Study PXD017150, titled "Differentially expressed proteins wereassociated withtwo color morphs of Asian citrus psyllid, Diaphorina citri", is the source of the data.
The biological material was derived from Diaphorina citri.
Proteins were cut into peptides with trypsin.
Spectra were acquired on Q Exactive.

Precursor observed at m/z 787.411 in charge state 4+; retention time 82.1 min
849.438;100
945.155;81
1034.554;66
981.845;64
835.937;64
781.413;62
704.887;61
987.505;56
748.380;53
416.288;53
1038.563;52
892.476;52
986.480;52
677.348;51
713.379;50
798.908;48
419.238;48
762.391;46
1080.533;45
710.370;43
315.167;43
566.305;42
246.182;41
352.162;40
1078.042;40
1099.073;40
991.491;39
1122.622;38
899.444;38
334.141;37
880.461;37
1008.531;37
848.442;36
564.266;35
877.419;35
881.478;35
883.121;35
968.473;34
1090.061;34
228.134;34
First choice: SVQSVVDHVEPSVLFDGANKFNDFVGIVK - 90%
PTMs: none
Calculated monoisotopic mass: 3145.6084 Da
Bonds covered: 10 of 28
Observed mass: 3145.615 Da
Peaks accounted for:
y15 2+	835.937
y13 2+	704.887
y27 3+	987.505
y4	416.288
y9	1038.563
y16 2+	892.476
y14 2+	762.391
b10	1080.533
b3	315.167
y2	246.182
int(VDH)	352.162
y20-NH3 2+	1090.061